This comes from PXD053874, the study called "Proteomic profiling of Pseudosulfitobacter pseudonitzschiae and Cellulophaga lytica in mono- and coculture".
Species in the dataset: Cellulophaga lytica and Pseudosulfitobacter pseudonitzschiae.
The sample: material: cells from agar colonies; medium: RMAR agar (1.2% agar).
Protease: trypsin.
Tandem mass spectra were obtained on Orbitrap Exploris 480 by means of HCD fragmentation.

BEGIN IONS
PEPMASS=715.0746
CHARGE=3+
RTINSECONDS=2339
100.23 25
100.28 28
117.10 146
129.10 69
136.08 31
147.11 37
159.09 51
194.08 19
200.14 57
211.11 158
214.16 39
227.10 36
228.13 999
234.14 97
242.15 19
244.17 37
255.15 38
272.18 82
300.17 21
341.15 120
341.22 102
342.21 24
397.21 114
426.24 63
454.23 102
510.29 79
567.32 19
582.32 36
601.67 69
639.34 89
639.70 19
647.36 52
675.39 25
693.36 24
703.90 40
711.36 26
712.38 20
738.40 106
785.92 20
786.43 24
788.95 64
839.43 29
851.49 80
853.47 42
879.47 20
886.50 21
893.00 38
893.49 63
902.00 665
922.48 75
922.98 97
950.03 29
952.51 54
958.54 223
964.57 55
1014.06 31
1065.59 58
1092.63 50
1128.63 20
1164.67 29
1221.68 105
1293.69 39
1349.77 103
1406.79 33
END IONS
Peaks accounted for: 147.11 [y1]; 234.14 [y2]; 397.21 [y3]; 510.29 [y4]; 639.34 [y5]; 738.40 [y6]; 851.49 [y7]; 964.57 [y8]; 1092.63 [y9]; 1221.68 [y10]; 1349.77 [y11]; 675.39 [y11 2+]; 788.95 [y13 2+]; 853.47 [y14 2+]; 902.00 [y15 2+]; 601.67 [y15 3+]; 958.54 [y16 2+]; 228.13 [b2]; 341.22 [b3]; 567.32 [b5]; 129.10 [y1-H2O]; 893.00 [y15-H2O 2+]; 893.49 [y15-NH3 2+]; 950.03 [y16-NH3 2+]; 1014.06 [y17-NH3 2+]; 211.11 [b2-NH3]; 200.14 [a2]; 214.16 [int. QI-CO]; 227.10 [int. PE]; 242.15 [int. QI]; 341.15 [int. PEN]; 454.23 [int. IPEN]; 582.32 [int. PENIK]; 136.08 [imm. Y]
Sequence: VQIPENIKEQLIVELYSK
Confidence: confident, 99%
Mods: none; Theoretical neutral mass: 2142.1936 Da; Precursor mass error: +3.9 ppm; Bond coverage: 15 of 17; From protein: Small ribosomal subunit protein uS4 (rpsD, F0RF17); Precursor neutral mass: 2142.202 Da; Residues whose order the peaks leave open: V1-Q2, N6-I7